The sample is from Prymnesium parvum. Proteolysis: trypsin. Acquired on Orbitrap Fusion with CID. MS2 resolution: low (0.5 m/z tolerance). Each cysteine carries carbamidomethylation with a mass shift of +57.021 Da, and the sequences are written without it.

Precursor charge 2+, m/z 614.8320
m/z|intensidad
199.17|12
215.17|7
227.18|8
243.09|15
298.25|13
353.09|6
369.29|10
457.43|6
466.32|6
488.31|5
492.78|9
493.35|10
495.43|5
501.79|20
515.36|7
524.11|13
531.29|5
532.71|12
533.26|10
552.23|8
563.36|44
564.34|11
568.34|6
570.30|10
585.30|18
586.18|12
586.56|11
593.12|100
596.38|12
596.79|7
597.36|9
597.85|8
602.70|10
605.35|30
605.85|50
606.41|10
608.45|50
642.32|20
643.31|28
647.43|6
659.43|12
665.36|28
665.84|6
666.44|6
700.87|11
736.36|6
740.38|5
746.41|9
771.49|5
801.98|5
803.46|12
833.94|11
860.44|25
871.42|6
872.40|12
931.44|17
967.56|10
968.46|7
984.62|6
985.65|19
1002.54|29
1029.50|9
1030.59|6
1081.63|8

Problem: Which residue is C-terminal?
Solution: Arginine (R).

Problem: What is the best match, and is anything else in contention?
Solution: LIAAGGSGANELR (0.99)

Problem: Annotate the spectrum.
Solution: 199.17 (a2), 227.18 (b2), 298.25 (b3), 369.29 (b4), 501.79 (y11++), 531.29 (y4), 570.30 (b7), 585.30 (y5-NH3), 605.85 (prec-H2O++), 642.32 (y6-NH3), 659.43 (y6), 746.41 (y7), 803.46 (y8), 860.44 (y9), 931.44 (y10), 984.62 (y11-H2O), 1002.54 (y11)

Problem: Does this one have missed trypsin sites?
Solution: No missed cleavages.